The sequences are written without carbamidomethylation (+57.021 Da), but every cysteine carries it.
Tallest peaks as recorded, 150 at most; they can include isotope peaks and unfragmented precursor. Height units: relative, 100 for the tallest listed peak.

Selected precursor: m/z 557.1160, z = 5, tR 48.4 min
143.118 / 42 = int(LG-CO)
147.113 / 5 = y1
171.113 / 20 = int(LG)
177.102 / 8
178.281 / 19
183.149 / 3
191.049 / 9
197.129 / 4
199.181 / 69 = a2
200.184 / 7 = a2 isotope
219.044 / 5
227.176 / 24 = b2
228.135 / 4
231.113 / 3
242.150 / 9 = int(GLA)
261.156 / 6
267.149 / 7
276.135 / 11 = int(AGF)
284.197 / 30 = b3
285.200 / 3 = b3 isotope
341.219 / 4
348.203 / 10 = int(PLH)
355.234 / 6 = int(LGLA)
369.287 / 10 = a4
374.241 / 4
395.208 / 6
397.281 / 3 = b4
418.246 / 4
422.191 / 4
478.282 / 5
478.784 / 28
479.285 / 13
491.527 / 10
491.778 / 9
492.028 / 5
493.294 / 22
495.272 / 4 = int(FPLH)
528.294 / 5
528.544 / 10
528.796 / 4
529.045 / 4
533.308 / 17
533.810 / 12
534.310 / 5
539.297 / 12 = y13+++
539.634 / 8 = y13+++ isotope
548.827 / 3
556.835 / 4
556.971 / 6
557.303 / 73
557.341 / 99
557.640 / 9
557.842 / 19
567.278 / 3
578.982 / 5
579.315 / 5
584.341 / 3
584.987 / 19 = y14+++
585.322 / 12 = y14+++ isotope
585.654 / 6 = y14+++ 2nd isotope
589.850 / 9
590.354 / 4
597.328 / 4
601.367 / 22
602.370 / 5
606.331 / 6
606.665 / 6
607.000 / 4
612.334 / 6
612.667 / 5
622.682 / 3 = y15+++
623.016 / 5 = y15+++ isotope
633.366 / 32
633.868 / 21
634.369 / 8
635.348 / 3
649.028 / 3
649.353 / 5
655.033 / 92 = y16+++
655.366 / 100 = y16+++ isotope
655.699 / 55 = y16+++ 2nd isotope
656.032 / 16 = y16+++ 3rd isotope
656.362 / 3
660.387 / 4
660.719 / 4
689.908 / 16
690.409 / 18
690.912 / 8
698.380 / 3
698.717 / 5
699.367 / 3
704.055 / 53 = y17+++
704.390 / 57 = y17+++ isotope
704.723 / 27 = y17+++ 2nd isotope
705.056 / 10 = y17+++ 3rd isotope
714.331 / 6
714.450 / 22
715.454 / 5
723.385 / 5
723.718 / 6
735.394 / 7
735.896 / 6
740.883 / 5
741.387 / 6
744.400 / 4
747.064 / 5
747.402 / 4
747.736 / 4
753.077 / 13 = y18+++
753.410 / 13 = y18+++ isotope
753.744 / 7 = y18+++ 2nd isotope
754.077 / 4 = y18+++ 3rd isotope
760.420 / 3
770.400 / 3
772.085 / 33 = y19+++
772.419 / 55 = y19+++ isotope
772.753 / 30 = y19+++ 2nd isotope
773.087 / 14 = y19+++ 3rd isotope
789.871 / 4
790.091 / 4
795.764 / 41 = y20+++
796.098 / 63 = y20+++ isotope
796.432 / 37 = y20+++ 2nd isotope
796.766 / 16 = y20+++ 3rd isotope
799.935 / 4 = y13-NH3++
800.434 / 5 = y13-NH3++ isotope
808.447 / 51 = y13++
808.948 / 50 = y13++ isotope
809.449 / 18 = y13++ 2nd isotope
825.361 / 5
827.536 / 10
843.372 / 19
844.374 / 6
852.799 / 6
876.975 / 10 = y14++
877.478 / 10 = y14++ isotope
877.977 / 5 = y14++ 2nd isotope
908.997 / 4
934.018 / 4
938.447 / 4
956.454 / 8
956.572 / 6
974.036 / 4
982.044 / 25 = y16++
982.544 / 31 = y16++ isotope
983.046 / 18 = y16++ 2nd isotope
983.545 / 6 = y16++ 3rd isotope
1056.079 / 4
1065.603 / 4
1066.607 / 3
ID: LLGLAGFFPLHPMMITNAERLRRK
Confidence in the match: 0.90
Other possibilities: none in contention
Formula: C127H209N37O29S2
Calculated mass: 2780.5458 Da
Mass error: -0.8 ppm
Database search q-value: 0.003
Stretches of unproven order: P12-R23

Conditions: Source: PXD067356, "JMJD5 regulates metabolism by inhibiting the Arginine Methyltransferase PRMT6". The study covers Homo sapiens and Mus musculus. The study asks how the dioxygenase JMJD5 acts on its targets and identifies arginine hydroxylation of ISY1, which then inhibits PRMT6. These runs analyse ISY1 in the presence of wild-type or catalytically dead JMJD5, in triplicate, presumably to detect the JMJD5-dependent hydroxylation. The sample: genotype: JMJD5 wild type. Proteins were proteolysed with trypsin. MS/MS on Orbitrap Fusion Lumos, fragmentation by HCD.